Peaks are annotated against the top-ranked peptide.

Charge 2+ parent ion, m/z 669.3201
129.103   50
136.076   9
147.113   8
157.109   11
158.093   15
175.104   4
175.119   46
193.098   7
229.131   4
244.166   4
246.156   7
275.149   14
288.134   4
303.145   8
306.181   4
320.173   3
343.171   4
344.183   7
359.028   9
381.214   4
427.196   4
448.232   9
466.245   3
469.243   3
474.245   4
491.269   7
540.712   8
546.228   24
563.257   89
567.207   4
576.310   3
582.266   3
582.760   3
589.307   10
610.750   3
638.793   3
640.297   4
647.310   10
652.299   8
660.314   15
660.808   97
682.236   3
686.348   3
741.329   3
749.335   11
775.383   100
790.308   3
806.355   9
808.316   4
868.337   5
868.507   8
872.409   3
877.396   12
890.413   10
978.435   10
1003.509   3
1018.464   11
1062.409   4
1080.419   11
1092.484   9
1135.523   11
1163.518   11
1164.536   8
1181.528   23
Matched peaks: 175.119: y1; 246.156: y2; 589.307: y6; 775.383: y7; 890.413: y8; 1018.464: y9; 1181.528: y10; 320.173: b2; 448.232: b3; 563.257: b4; 749.335: b5; 806.355: b6; 877.396: b7; 978.435: b8; 1092.484: b9; 1163.518: b10; 582.266: b10 2+; 157.109: y1-H2O; 158.093: y1-NH3; 229.131: y2-NH3; 343.171: y3-NH3; 872.409: y8-H2O; 582.760: y10-NH3 2+; 303.145: b2-NH3; 546.228: b4-NH3; 1135.523: a10; 660.314: prec-H2O 2+; 660.808: prec-NH3 2+; 136.076: immonium Y
Rank 1: RYQDWGATNAR
Match probability: 0.99
Could also be: none found
Modified residues: none | Mass error: -1.2 ppm | Cleavages seen: 10 of 10 | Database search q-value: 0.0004 | Protein's organism: Homo sapiens | Neutral mass: 1336.626 Da

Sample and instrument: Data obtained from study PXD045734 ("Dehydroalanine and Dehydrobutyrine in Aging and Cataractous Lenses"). Origin (species): Homo sapiens. Experimental condition: material: lens fiber cells; extract: urea-insoluble fraction. Digest: trypsin. Run on Q Exactive, fragmented with HCD.